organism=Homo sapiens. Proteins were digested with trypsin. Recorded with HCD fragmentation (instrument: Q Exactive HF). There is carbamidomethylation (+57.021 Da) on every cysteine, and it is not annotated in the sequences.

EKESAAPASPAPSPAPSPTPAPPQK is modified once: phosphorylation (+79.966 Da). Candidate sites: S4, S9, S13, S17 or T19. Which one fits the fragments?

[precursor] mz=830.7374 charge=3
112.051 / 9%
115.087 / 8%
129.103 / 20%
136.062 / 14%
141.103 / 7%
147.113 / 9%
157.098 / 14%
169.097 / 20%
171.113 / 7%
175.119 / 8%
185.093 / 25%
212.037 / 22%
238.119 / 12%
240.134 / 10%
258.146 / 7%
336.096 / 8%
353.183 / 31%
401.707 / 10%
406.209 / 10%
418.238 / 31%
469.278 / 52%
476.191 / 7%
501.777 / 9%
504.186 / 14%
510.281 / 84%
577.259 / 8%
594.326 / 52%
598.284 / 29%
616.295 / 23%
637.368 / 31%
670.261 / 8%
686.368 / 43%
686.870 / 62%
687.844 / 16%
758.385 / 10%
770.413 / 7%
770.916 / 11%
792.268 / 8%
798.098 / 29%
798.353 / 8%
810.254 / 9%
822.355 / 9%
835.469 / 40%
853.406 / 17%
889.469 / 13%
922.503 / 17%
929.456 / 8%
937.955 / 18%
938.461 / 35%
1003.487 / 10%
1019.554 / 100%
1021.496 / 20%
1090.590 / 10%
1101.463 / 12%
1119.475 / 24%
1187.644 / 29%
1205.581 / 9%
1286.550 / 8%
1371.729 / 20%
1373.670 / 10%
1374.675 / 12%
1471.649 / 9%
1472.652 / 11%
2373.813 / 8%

The answer is S9, corresponding to EKESAAPAS[Phospho]PAPSPAPSPTPAPPQK. Looking at y14^2+ at 686.368, b11 at 1119.475 and y14 at 1371.729, the match is with S9, not with S13. The assignment to S9 agrees with b6 at 616.295 and y19^2+ at 937.955, while the assignment to S4 does not. The ions y10^2+ at 510.281, y12^2+ at 594.326 and y10 at 1019.554 fit S9 and not S17.

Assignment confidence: 99%
What each peak is: 129.103 (y1-H2O), 141.103 (internal AP-CO), 147.113 (y1), 169.097 (internal AP), 185.093 (b3-H2O^2+), 240.134 (b2-H2O), 258.146 (b2), 336.096 (internal PAS[Phospho]), 353.183 (internal PAPS), 418.238 (y8^2+), 469.278 (y4), 476.191 (b9^2+), 504.186 (internal PAS[Phospho]PA), 510.281 (y10^2+), 594.326 (y12^2+), 598.284 (b6-H2O), 616.295 (b6), 637.368 (y6), 686.368 (y14^2+), 686.870 (y14^2+ isotope), 770.413 (y16^2+), 770.916 (y16^2+ isotope), 835.469 (y8), 853.406 (b9-H3PO4), 922.503 (y9), 937.955 (y19^2+), 938.461 (y19^2+ isotope), 1019.554 (y10), 1021.496 (b11-H3PO4), 1090.590 (y11), 1101.463 (b11-H2O), 1119.475 (b11), 1187.644 (y12), 1205.581 (b13-H3PO4), 1371.729 (y14), 1373.670 (b15-H3PO4), 1374.675 (b15-H3PO4 isotope), 1471.649 (b15), 1472.652 (b15 isotope)